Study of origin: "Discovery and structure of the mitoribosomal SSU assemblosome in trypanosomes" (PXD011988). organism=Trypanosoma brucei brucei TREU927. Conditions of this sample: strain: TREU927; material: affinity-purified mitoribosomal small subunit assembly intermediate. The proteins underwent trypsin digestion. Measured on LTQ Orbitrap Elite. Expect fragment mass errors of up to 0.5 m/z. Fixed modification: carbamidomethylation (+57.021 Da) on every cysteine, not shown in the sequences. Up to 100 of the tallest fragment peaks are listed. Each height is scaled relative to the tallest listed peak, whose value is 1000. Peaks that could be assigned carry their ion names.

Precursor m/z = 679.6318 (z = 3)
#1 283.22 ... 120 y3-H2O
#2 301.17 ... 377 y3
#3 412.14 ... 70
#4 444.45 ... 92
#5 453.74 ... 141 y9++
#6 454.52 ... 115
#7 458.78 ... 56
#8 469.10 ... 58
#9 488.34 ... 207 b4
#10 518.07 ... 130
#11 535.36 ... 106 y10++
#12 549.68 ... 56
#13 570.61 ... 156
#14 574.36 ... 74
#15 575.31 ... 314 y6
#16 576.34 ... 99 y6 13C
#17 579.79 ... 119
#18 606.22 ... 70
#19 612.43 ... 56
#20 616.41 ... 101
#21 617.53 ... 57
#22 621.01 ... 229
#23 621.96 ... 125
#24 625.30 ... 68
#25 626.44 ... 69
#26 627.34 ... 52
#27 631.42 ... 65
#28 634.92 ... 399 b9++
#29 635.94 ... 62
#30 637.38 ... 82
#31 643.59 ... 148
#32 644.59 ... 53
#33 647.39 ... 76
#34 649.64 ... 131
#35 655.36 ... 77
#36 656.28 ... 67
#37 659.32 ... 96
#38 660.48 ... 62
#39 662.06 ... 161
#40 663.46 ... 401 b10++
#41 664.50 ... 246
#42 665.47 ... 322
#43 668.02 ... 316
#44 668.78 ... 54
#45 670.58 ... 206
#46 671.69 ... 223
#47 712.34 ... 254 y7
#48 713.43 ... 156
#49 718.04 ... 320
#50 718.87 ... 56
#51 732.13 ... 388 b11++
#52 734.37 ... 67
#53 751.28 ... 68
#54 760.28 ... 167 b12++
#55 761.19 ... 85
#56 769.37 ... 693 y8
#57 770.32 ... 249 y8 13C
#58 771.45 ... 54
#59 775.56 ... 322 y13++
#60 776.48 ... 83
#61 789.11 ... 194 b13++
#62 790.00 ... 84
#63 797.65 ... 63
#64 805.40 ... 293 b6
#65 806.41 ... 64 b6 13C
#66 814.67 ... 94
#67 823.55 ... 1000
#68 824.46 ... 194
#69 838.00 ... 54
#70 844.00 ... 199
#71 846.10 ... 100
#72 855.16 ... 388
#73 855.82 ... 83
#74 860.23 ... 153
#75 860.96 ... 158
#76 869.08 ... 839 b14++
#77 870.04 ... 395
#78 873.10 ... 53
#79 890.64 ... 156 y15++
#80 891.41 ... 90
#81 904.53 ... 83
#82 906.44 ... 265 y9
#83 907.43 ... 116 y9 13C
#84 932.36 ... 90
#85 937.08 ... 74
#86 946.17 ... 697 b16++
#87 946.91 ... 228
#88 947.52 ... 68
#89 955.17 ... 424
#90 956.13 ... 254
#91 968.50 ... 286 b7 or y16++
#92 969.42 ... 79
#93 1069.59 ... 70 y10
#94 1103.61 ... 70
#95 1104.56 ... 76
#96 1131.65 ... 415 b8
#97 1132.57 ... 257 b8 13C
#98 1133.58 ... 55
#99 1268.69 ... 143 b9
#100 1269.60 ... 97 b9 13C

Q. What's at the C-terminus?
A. The residue is lysine (K).

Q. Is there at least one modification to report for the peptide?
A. No.

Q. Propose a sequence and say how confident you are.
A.
#1 TRTEWMYYHGHGGCPGK [0.99]